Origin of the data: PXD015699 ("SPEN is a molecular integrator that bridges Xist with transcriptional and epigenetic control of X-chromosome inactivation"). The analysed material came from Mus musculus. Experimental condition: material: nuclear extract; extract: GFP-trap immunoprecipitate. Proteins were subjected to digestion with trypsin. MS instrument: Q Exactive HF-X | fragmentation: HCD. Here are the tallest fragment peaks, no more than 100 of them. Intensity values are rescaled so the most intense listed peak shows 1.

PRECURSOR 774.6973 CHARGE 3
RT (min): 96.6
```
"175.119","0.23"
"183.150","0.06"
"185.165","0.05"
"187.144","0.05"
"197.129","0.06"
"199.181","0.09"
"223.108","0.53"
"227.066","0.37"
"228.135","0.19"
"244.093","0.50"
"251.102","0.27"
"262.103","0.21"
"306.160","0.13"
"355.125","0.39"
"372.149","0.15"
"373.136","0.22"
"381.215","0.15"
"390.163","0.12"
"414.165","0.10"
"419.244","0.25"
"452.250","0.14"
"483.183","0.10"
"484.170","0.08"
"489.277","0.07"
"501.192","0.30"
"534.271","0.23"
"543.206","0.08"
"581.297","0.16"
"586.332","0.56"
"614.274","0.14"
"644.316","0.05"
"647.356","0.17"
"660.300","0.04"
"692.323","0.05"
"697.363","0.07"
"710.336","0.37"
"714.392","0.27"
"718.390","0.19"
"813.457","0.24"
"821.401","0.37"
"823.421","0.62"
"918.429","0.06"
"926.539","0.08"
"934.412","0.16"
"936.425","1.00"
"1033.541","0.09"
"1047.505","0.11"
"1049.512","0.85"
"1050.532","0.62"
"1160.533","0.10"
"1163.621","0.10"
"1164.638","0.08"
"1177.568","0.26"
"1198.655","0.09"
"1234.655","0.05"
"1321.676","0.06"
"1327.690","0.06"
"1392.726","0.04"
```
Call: SYYEANDSASAINIIEEAFSK
Reliability: confident
Not ruled out: none
Chemical formula: C102H152N24O38
Monoisotopic mass: 2321.0699 Da
Mass error: +0.1 ppm
Bond coverage: 13 of 20
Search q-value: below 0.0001
From protein: General transcription factor IIIC, polypeptide 3 (Gtf3c3, Q3TMP1)
Protein's organism: Mus musculus
Observed mass: 2321.070 Da
Ions assigned:
| m/z | ion |
|---|---|
| 223.108 | a2 |
| 251.102 | b2 |
| 381.215 | y3 |
| 414.165 | b3 |
| 452.250 | y4 |
| 543.206 | b4 |
| 581.297 | y5 |
| 692.323 | y6-18 |
| 710.336 | y6 |
| 823.421 | y7 |
| 1050.532 | y9 |
| 1163.621 | y10 |
| 1234.655 | y11 |
| 1321.676 | y12 |
| 1392.726 | y13 |